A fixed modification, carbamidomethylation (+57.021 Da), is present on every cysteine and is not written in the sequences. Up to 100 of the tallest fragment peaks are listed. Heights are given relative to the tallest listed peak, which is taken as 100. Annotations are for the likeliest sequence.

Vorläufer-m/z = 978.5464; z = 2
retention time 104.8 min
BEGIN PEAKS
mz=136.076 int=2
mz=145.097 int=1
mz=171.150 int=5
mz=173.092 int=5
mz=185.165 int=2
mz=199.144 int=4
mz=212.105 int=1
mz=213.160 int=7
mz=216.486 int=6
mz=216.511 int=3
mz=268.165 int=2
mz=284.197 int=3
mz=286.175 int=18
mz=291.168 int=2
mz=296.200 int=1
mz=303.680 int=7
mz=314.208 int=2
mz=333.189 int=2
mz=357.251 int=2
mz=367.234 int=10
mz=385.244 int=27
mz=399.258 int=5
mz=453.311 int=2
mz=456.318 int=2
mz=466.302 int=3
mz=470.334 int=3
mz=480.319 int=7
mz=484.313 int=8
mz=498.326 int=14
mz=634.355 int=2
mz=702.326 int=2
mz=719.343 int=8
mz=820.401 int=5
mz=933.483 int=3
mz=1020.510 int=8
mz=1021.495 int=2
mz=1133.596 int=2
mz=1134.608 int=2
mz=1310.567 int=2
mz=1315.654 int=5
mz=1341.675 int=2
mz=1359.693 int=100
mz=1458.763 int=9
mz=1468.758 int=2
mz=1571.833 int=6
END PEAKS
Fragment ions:
719.343	y(6)
820.401	y(7) +T
933.483	y(8) +L
1020.510	y(9) +S
1133.596	y(10) +I
1359.693	y(12) +PE
1458.763	y(13) +V
1571.833	y(14) +L
173.092	b(2) +TA
286.175	b(3) +I
385.244	b(4) +V
498.326	b(5) +L
702.326	y(6)-NH3
1341.675	y(12)-H2O
268.165	b(3)-H2O
367.234	b(4)-H2O
480.319	b(5)-H2O
145.097	a(2)
357.251	a(4)
470.334	a(5)
185.165	int(IV-CO)
213.160	int(IV)
284.197	int(AIV)
314.208	int(ISL)
1134.608	y(10) iso1
Leading candidate: TAIVLVPEISLTPQMTSR 0.99
Modifications: none; Elemental formula: C86H150N22O27S; Calculated mass: 1955.0761 Da; Precursor error: +1.1 ppm; Explained intensity: 79%; Backbone bonds with an ion: 10 of 17; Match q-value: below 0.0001; Protein's organism: Streptococcus mutans

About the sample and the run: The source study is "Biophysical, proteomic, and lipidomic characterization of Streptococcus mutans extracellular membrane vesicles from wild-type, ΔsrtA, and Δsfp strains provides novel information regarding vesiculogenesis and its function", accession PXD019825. The sample was obtained from Streptococcus mutans serotype C. The sample: material: cytoplasmic membrane; medium: Terleckyj defined medium; genotype: wild type. Digest: trypsin. Spectra were acquired on Q Exactive HF.